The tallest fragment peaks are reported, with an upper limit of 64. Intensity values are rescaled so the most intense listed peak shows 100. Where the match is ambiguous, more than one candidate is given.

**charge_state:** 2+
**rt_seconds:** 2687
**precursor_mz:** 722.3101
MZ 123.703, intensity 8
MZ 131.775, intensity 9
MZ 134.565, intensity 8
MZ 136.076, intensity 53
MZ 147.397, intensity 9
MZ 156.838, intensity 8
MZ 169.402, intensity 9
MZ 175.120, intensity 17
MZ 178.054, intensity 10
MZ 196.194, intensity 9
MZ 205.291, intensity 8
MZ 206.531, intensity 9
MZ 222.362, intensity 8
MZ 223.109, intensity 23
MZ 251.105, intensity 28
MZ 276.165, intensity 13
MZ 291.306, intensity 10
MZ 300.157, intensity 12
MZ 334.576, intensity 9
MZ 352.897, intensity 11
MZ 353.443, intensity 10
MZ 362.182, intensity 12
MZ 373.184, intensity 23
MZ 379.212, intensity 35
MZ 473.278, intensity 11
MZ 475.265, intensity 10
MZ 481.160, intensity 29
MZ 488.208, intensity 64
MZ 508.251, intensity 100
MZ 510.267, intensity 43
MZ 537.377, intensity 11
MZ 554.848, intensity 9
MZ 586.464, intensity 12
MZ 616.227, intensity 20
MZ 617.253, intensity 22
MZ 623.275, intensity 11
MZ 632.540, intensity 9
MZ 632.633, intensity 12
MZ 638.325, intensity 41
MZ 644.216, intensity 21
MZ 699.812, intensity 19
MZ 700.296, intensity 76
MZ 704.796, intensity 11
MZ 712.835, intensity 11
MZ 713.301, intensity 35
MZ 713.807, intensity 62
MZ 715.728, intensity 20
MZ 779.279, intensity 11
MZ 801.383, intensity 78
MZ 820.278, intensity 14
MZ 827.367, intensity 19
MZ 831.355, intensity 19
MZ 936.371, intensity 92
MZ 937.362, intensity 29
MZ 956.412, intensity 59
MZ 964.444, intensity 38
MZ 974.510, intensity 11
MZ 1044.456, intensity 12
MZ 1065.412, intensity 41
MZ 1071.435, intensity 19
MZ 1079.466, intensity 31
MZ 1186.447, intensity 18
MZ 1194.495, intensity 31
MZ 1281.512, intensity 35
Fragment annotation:
y4	508.25
b8	936.37
b4	488.21
precursor-NH3(2+)	713.81
y8	956.41
b9	1065.41
y3	379.21
precursor-H2O(2+)	713.30
b3	373.18
b5	617.25
y7	827.37
y9	1071.44
y10	1186.45
y1	175.12
y3-NH3	362.18
y5	623.28
Assignment: TRDDEGFDEFGR (0.99)
Mods: none
Theoretical neutral mass: 1442.6062 Da
Explained intensity: 40%
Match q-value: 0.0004
Source protein: PWI domain-containing protein C825.05c (SPCC825.05c, Q9USH5)
Residues: 254-265
Taxon: Schizosaccharomyces pombe
Observed mass: 1442.606 Da
Residues the ladder does not order: T1-R2, G6-F7, F10-G11

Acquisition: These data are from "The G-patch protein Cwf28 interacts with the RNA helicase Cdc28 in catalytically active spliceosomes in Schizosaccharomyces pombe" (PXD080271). Origin (species): Schizosaccharomyces pombe. The sample: strain: h- cwf28-TAP::KanMX4; genotype: Cwf28 C-terminally TAP-tagged; material: tandem affinity purification eluate from cells; treatment: bait: Cwf28-TAP; medium: YE + 5S, 32 °C; extract: tandem affinity purification, tryptic digest. Enzymatic digestion was performed using trypsin. Instrument: LTQ Orbitrap Elite, HCD.